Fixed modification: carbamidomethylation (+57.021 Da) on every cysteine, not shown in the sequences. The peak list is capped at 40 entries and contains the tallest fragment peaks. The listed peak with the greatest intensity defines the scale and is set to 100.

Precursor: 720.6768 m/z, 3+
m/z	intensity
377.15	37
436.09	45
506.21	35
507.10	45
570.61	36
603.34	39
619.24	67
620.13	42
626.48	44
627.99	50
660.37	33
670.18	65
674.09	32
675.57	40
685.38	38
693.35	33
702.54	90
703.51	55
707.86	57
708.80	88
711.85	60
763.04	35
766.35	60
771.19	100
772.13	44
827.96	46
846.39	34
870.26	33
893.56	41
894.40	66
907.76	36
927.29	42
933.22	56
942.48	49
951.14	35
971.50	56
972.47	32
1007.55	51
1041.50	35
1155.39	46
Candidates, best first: {"AEEVASHTEADSSNIIMDLK": 0.90}
PTMs: none
Error: +1.5 ppm
Observed mass: 2159.009 Da
Residues whose order the peaks leave open: A1-D11, N14-I15
Annotated peaks: y4 (506.21), b11^2+ (570.61), y5 (619.24), b15^2+ (771.19), b16^2+ (827.96), y7 (846.39), b17^2+ (893.56), b18^2+ (951.14), b19^2+ (1007.55)

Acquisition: Enzyme used for proteolysis: trypsin. MS/MS fragmentation: CID. Fragment m/z values are accurate only to about 0.5.